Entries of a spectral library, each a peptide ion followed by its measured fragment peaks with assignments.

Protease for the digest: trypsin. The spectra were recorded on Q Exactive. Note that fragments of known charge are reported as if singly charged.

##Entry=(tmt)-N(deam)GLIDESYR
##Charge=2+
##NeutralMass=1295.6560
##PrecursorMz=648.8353
# Product m/z | rel. int. | label
120.081 | 5 | 
136.076 | 38 | imm Y
147.076 | 3 | 
158.092 | 17 | y1-NH3
173.150 | 5 | 
175.119 | 53 | y1
176.160 | 6 | 
186.153 | 6 | 
188.160 | 8 | 
206.092 | 7 | 
223.108 | 14 | int. SY-CO
229.118 | 4 | int. ID
230.170 | 56 | tag ion
245.077 | 5 | int. DE
248.181 | 43 | 
251.103 | 5 | int. SY
273.212 | 33 | 
274.187 | 11 | 
276.167 | 5 | 
314.098 | 4 | 
315.259 | 3 | 
321.155 | 15 | y2-NH3
338.182 | 6 | y2
345.197 | 100 | b1
376.276 | 7 | 
402.218 | 9 | b2
408.187 | 5 | y3-NH3
425.214 | 28 | y3
487.308 | 13 | a3
515.303 | 24 | b3
530.277 | 6 | 
536.246 | 7 | y4-H2O
554.257 | 62 | y4
572.324 | 11 | 
600.392 | 5 | a4
628.387 | 14 | b4
639.340 | 5 | 
667.336 | 8 | 
669.284 | 5 | y5
724.398 | 3 | 
725.403 | 5 | b5-H2O
736.391 | 3 | 
743.414 | 40 | b5
807.428 | 5 | 
844.462 | 4 | a6
872.456 | 12 | b6
909.450 | 8 | 
931.492 | 6 | a7
934.464 | 3 | y8-H2O
935.446 | 3 | y8-NH3
941.478 | 7 | b7-H2O
952.473 | 84 | y8
959.488 | 6 | b7
978.452 | 3 | 
1021.495 | 6 | 
1050.475 | 3 | 
1067.499 | 7 | 
1121.507 | 4 | 
1124.515 | 3 | 
1138.532 | 15 | 
1138.593 | 3 | 
1141.542 | 18 | 
1296.663 | 36 | p
1296.719 | 6 | 
How sure: near certain, 99%

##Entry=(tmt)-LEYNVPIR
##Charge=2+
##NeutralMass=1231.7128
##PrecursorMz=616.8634
# Product m/z | rel. int. | label
133.043 | 2 | 
136.076 | 35 | imm Y
156.113 | 4 | 
157.108 | 2 | y1-H2O
158.092 | 11 | y1-NH3
173.150 | 3 | 
175.119 | 62 | y1
176.160 | 5 | 
183.149 | 37 | int. PI-CO
186.153 | 4 | 
188.160 | 9 | 
209.751 | 9 | 
211.144 | 19 | int. PI
217.082 | 3 | 
228.171 | 5 | 
230.170 | 84 | tag ion
248.181 | 12 | 
255.145 | 3 | 
271.176 | 9 | y2-NH3
278.113 | 7 | int. YN
293.113 | 3 | int. EY
301.207 | 7 | 
315.259 | 24 | a1
325.223 | 4 | 
343.254 | 33 | b1
361.220 | 6 | 
368.229 | 39 | y3-NH3
376.276 | 6 | 
385.255 | 21 | y3
389.145 | 6 | int. EYN-H2O
400.276 | 11 | 
407.156 | 5 | int. EYN
433.297 | 14 | 
444.302 | 7 | a2
457.297 | 16 | 
467.298 | 3 | y4-NH3
472.297 | 35 | b2
484.324 | 7 | y4
513.360 | 15 | 
528.371 | 10 | 
534.345 | 9 | 
556.365 | 20 | 
581.341 | 5 | y5-NH3
598.367 | 6 | y5
607.365 | 7 | a3
612.428 | 4 | 
635.360 | 33 | b3
719.429 | 13 | 
721.408 | 16 | a4
727.455 | 27 | 
749.403 | 100 | b4
761.430 | 26 | y6
820.476 | 18 | a5
848.471 | 29 | b5
882.492 | 4 | 
890.473 | 18 | y7
919.426 | 3 | 
945.521 | 2 | b6
1003.557 | 11 | 
1057.564 | 10 | 
1060.578 | 4 | 
1075.592 | 88 | 
1078.601 | 25 | 
1232.720 | 69 | p
How sure: near certain, 99%

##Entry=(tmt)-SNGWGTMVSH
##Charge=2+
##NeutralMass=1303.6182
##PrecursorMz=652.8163
# Product m/z | rel. int. | label
156.077 | 100 | y1
158.093 | 3 | 
159.092 | 8 | imm W
173.150 | 4 | 
175.119 | 14 | 
176.160 | 4 | 
179.093 | 4 | 
188.160 | 3 | 
197.103 | 6 | 
207.088 | 3 | 
208.072 | 3 | 
210.166 | 5 | 
225.098 | 39 | y2-H2O
230.170 | 51 | tag ion
243.109 | 50 | y2
248.181 | 6 | 
255.145 | 4 | 
273.212 | 8 | 
289.207 | 3 | a1
301.207 | 15 | 
315.259 | 6 | 
317.202 | 9 | b1
323.679 | 4 | 
342.177 | 5 | y3
343.254 | 11 | 
344.213 | 5 | 
361.198 | 6 | 
403.250 | 6 | a2
416.711 | 3 | 
431.245 | 10 | b2
432.248 | 23 | 
456.338 | 6 | 
460.272 | 6 | a3
462.277 | 4 | 
488.267 | 20 | b3
490.272 | 26 | 
512.302 | 3 | 
602.309 | 6 | 
619.331 | 3 | 
625.341 | 29 | 
629.325 | 4 | 
632.364 | 4 | 
636.358 | 27 | 
646.351 | 23 | a4
670.434 | 9 | 
674.346 | 25 | b4
731.367 | 43 | b5
786.409 | 5 | 
788.389 | 17 | 
804.420 | 28 | a6
814.404 | 27 | b6-H2O
832.415 | 72 | b6
919.429 | 4 | 
935.460 | 17 | a7
945.443 | 8 | b7-H2O
961.453 | 6 | 
963.455 | 37 | b7
1034.528 | 5 | a8
1062.524 | 8 | b8
1147.656 | 4 | 
1149.563 | 4 | b9
1150.665 | 3 | 
1186.664 | 4 | 
1304.783 | 8 | 
How sure: near certain, 99%

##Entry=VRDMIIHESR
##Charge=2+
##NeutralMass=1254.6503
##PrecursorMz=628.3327
# Product m/z | rel. int. | label
136.076 | 9 | 
157.109 | 7 | y1-H2O
158.093 | 33 | y1-NH3
166.061 | 5 | 
175.119 | 100 | y1
185.104 | 7 | 
197.129 | 12 | 
210.279 | 16 | 
225.124 | 7 | 
230.170 | 57 | 
232.141 | 7 | 
239.114 | 7 | int. HE-CO
239.150 | 38 | b2-NH3
240.098 | 5 | 
245.125 | 8 | y2-NH3
248.181 | 16 | 
249.098 | 6 | int. HE-H2O
255.109 | 16 | 
262.151 | 91 | y2
267.109 | 21 | int. HE
272.135 | 17 | int. RD
274.188 | 14 | 
289.162 | 70 | 
299.219 | 10 | 
321.157 | 8 | 
354.177 | 40 | b3-NH3
360.158 | 6 | int. DMI
370.136 | 6 | 
371.204 | 15 | b3
376.276 | 32 | 
380.193 | 7 | int. IHE
391.194 | 9 | y3
409.172 | 5 | 
433.239 | 12 | b7++
485.218 | 14 | b4-NH3
502.244 | 9 | b4
511.227 | 8 | y4-NH3
514.338 | 7 | 
528.251 | 21 | y4
570.285 | 6 | y9-NH3++
587.334 | 16 | a5
598.302 | 6 | b5-NH3
610.307 | 8 | 
611.355 | 11 | 
615.329 | 31 | b5
619.821 | 5 | p-NH3++
641.337 | 29 | y5
700.418 | 30 | a6
728.412 | 54 | b6
754.421 | 10 | y6
837.476 | 14 | a7
865.472 | 12 | b7
885.461 | 26 | y7
966.518 | 17 | a8
994.514 | 8 | b8
1000.489 | 28 | y8
1081.544 | 6 | b9
1091.619 | 6 | 
1098.473 | 7 | 
1098.577 | 13 | 
1139.562 | 7 | y9-NH3
1156.589 | 5 | y9
1255.602 | 72 | 
1255.664 | 77 | p
How sure: near certain, 99%